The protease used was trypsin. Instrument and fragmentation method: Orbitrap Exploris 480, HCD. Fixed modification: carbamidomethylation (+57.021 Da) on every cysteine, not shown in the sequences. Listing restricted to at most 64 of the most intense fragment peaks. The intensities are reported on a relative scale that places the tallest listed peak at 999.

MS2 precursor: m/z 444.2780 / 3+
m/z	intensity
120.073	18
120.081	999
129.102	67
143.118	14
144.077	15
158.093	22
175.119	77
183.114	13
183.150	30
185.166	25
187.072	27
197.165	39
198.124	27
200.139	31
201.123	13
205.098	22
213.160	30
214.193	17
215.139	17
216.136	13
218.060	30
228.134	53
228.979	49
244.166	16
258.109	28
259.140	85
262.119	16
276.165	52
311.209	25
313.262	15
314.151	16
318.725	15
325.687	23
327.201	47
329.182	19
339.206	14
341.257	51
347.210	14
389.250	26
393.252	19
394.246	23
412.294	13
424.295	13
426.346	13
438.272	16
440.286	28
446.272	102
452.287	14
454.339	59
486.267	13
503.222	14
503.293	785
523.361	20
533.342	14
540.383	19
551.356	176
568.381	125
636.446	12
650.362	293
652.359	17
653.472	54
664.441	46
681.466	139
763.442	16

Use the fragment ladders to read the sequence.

Precursor neutral mass is 1329.812 Da (m/z 444.2780, charge state 3+).

y-ion ladder, read starting at the C-terminus, from H2O plus a proton (19.018):
y1 175.119: +156.101 = R
y2 276.165: +101.046 = T
y3 389.250: +113.085 = L/I
y4 446.272: +57.022 = G
y5 503.293: +57.021 = G
y6 650.362: +147.069 = F
y7 763.442: +113.080 = L/I
Last y ion to MH+: 567.38 = a gap (residues unknown)

b ions: N-terminus first, starting mass one proton (1.007):
b? 341.257: +340.250 = a gap (residues unknown)
b? 454.339: +113.082 = L/I
b? 568.381: +114.042 = N
b? 681.466: +113.085 = L/I

Sequence with mass gaps: [gap 340.250]LNLFGGLTR. L = Leu or Ile.

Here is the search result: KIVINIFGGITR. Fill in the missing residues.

Gap 340.250 -> KIV (340.247)
Peptide mass: 1329.813 Da (calculated).

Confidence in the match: 99%
Annotation: 120.08 -> imm. F | 158.09 -> y1-NH3 | 175.12 -> y1 | 185.17 -> int(IV-CO) | 200.14 -> int(IN-CO) | 205.10 -> int(FG) | 213.16 -> int(IV) | 214.19 -> a2 | 215.14 -> int(IT) | 228.13 -> int(IN) | 259.14 -> y2-NH3 | 262.12 -> int(FGG) | 276.17 -> y2 | 313.26 -> a3 | 325.69 -> y6^2 | 327.20 -> int(VIN) | 329.18 -> int(GGIT) | 341.26 -> b3 | 389.25 -> y3 | 426.35 -> a4 | 438.27 -> p-H2O^3 | 440.29 -> int(IVIN) | 446.27 -> y4 | 454.34 -> b4 | 486.27 -> y5-NH3 | 503.29 -> y5 | 540.38 -> a5 | 551.36 -> b5-NH3 | 568.38 -> b5 | 650.36 -> y6 | 653.47 -> a6 | 664.44 -> b6-NH3 | 681.47 -> b6 | 763.44 -> y7